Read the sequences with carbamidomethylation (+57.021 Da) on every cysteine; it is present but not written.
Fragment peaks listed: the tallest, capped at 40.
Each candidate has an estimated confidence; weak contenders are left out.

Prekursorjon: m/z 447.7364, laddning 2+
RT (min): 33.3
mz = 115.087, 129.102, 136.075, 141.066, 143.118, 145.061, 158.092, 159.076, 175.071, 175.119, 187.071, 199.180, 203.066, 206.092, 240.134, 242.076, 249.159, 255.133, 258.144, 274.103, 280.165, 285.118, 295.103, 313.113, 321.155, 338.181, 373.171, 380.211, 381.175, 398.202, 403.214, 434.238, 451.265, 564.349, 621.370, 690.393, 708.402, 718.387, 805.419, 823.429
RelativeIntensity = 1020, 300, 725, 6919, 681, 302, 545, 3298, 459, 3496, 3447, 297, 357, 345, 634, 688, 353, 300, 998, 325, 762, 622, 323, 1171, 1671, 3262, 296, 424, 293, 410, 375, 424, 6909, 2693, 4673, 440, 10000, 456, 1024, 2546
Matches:
1) ADSGLIYR (very high, 99%)
Modified residues: none; Elemental formula: C39H63N11O13; Matched intensity: 78%; Cleavages seen: 7 of 7; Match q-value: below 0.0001; Observed mass: 893.458 Da
Explained peaks:
y6: 708.40
y3: 451.27
y5: 621.37
y1: 175.12
b2: 187.07
a2: 159.08
y2: 338.18
y4: 564.35
y7: 823.43
y2-17: 321.16
b4-18: 313.11
y7-18: 805.42
int. SGL: 258.14
immonium Y: 136.08
int. SGL-18: 240.13
y1-17: 158.09
int. DS-28: 175.07
y6-18: 690.39
y3-17: 434.24
y7-18(2+): 403.21
int. DS: 203.07
b3: 274.10
int. SG: 145.06
int. DSGL: 373.17

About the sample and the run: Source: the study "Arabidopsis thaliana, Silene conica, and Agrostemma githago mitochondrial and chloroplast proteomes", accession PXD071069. Sample conditions: organism: Arabidopsis thaliana; strain: Col-0; material: purified chloroplasts from rosette leaves; time: about 9 weeks after sowing; medium: potting mix, short day (10 h light); extract: PreOmics iST lysis, S-trap tryptic digest. The protein sample was treated with trypsin for digestion. MS/MS on Q Exactive HF, fragmentation by HCD.